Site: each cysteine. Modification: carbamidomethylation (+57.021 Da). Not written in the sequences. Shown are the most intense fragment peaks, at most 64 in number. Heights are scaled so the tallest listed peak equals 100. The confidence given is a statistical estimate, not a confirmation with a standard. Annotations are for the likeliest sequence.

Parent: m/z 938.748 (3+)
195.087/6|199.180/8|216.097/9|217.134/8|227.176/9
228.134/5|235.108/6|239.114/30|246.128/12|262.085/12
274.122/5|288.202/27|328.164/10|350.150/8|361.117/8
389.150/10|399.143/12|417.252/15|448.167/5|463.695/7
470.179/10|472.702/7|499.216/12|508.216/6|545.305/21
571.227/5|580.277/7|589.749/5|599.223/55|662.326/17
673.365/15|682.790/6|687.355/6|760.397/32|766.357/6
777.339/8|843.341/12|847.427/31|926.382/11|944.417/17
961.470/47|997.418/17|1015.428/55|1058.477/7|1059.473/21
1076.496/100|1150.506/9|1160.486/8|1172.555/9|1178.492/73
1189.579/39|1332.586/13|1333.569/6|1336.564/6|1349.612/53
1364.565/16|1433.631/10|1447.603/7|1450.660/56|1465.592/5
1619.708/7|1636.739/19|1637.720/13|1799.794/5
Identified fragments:
288.20,y2+ +LR
545.31,y4+ +QE
673.37,y5+ +Q
760.40,y6+ +S
847.43,y7+ +S
961.47,y8+ +N
1076.50,y9+ +D
1189.58,y10+ +I
1349.61,y11+ +C
1450.66,y12+ +T
1636.74,y13+ +W
1799.79,y14+ +Y
239.11,b2+ +TH
399.14,b3+ +C
470.18,b4+ +A
599.22,b5+ +E
843.34,b7+ +PF
472.70,b8++ +T
1015.43,b9+ +A
508.22,b9++
1178.49,b10+ +Y
589.75,b10++
1364.57,b11+ +W
682.79,b11++
1058.48,y9-H2O+
1059.47,y9-NH3+
1172.56,y10-NH3+
1332.59,y11-NH3+
1433.63,y12-NH3+
1619.71,y13-NH3+
926.38,b8-H2O+
463.70,b8-H2O++
997.42,b9-H2O+
499.22,b9-H2O++
1160.49,b10-H2O+
1447.60,b12-H2O+
571.23,a5+
216.10,int. SQ
235.11,int. AY
246.13,int. CI-CO
262.09,int. TC
274.12,int. CI
350.15,int. YW
361.12,int. CAE
389.15,int. CID
448.17,int. WTC
580.28,int. PFTAY
766.36,int. PFTAYW
Possible identities:
- THCAEPFTAYWTCIDNSSQQELR [0.99]
Modifications: only the fixed ones
Theoretical neutral mass: 2813.2174 Da
Bonds covered: 18 of 22
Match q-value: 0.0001
Precursor neutral mass: 2813.222 Da

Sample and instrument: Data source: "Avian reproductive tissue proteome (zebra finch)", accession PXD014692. This one is from Taeniopygia guttata. The study characterises the germline-restricted chromosome (GRC) of the zebra finch and tests whether GRC-linked gene paralogs are translated. Testes from seven males and ovaries from two females were analysed by gel-fractionated shotgun proteomics, searching for peptides specific to GRC-linked versus autosomal paralogs. The sample: run type: fraction series; extract: RIPA buffer protein extract, SDS-PAGE in-gel tryptic digest. Proteolysis: trypsin. Measured on Q Exactive (HCD).